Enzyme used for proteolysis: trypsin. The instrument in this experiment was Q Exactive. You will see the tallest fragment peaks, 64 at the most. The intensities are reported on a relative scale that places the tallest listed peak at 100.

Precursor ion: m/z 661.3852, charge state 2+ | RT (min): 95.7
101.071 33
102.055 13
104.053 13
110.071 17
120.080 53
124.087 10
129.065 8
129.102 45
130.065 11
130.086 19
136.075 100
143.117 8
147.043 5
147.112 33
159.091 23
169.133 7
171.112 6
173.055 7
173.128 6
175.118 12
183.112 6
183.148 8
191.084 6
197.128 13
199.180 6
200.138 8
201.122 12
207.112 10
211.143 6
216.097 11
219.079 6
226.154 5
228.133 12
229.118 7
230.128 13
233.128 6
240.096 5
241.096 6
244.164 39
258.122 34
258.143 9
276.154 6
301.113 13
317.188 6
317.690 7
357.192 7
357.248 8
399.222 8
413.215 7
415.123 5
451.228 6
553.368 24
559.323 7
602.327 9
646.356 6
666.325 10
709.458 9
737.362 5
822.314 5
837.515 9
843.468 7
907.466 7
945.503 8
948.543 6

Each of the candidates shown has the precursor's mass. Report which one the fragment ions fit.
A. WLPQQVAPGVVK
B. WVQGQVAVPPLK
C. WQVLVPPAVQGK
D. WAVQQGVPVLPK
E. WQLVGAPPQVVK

Answer D: WAVQQGVPVLPK.

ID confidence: firm
Ions assigned: 147.112: y1, 244.164: y2, 357.248: y3, 553.368: y5, 709.458: y7, 837.515: y8, 258.122: b2, 357.192: b3, 129.102: y1-18, 130.086: y1-17, 226.154: y2-18, 948.543: y9-17, 230.128: a2, 413.215: VQQG internal, 101.071: imm. Q, 159.091: imm. W